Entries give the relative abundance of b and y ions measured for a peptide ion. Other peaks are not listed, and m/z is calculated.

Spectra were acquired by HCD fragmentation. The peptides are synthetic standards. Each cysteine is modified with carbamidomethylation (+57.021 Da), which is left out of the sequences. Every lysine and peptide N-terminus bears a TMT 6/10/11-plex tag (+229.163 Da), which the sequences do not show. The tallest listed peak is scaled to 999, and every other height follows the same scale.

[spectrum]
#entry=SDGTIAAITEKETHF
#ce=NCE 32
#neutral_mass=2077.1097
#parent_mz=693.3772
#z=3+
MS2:
166.086 = 20 (y1+)
303.145 = 879 (y2+)
317.202 = 30 (b1+)
404.193 = 370 (y3+)
432.229 = 180 (b2+)
445.750 = 140 (y5++)
489.251 = 30 (b3+)
510.272 = 100 (y6++)
533.235 = 130 (y4+)
560.795 = 320 (y7++)
590.298 = 360 (b4+)
617.337 = 200 (y8++)
652.856 = 120 (y9++)
688.375 = 140 (y10++)
703.382 = 400 (b5+)
744.917 = 20 (y11++)
773.448 = 440 (b11++)
774.419 = 460 (b6+)
837.969 = 719 (b12++)
845.457 = 719 (b7+)
881.465 = 10 (y14++)
888.493 = 999 (b13++)
890.493 = 130 (y5+)
958.541 = 130 (b8+)
1019.536 = 120 (y6+)
1059.588 = 30 (b9+)
1120.584 = 290 (y7+)
1188.631 = 20 (b10+)
1233.668 = 60 (y8+)
1304.705 = 50 (y9+)
1375.742 = 20 (y10+)

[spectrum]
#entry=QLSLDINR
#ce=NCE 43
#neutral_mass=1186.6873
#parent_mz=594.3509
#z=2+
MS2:
175.119 = 879 (y1+)
289.162 = 120 (y2+)
358.229 = 689 (b1+)
402.246 = 999 (y3+)
471.313 = 280 (b2+)
517.273 = 60 (y4+)
558.345 = 350 (b3+)
630.357 = 40 (y5+)
671.429 = 80 (b4+)
717.389 = 70 (y6+)
786.456 = 569 (b5+)
830.473 = 90 (y7+)
899.540 = 20 (b6+)

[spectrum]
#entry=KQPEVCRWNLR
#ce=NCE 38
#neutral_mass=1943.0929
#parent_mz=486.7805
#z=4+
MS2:
175.119 = 999 (y1+)
288.203 = 210 (y2+)
294.218 = 230 (b1++)
358.247 = 629 (b2++)
372.717 = 30 (y5++)
402.246 = 140 (y3+)
406.773 = 30 (b3++)
452.932 = 120 (b7+++)
471.295 = 779 (b4++)
502.266 = 250 (y7++)
514.959 = 30 (b8+++)
520.829 = 230 (b5++)
552.973 = 300 (b9+++)
587.428 = 50 (b1+)
588.325 = 320 (y4+)
590.668 = 150 (b10+++)
600.844 = 80 (b6++)
615.314 = 250 (y9++)
679.343 = 80 (y10++)